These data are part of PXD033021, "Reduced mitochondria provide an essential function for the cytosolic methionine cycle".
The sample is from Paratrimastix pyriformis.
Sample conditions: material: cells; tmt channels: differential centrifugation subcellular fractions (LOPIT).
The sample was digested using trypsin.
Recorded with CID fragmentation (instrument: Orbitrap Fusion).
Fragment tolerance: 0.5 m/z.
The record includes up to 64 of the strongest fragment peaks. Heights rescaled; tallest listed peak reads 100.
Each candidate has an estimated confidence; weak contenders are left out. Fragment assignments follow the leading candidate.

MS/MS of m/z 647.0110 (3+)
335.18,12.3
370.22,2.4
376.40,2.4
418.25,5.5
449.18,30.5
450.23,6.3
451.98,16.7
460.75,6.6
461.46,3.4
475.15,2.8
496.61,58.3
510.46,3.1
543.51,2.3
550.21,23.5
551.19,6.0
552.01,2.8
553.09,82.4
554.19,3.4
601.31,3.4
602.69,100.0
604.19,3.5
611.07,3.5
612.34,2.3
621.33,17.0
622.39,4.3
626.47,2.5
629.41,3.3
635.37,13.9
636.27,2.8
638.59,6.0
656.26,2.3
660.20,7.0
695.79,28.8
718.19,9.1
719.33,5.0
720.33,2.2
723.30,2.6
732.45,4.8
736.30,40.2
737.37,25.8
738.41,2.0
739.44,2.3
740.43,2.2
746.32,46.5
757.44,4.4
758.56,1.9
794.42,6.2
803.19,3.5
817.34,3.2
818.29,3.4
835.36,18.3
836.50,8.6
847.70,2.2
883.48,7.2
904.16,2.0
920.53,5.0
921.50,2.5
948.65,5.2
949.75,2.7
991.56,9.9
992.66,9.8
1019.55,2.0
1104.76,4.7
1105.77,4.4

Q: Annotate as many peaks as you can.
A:
- y2, 335.18
- y3, 449.18
- y4, 550.21
- y5, 621.33
- y6, 736.30
- y7, 835.36
- y7++, 418.25
- y9, 1019.55
- b5, 757.44
- b6, 920.53
- b7, 991.56
- b7++, 496.61
- b8, 1104.76
- b8++, 553.09
- b9++, 602.69
- b11++, 695.79
- b12++, 746.32
- y6-H2O, 718.19
- y7-H2O, 817.34
- b5-H2O, 739.44
- y3 M+1, 450.23
- y4 M+1, 551.19
- y5 M+1, 622.39
- b5 M+1, 758.56
- y7 M+1, 836.50
- b6 M+1, 921.50

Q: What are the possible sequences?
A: [+229.1629]-ALELTYALVDATNC[+57.0215]R
Confidence: 0.99
Lower-ranked matches: none in contention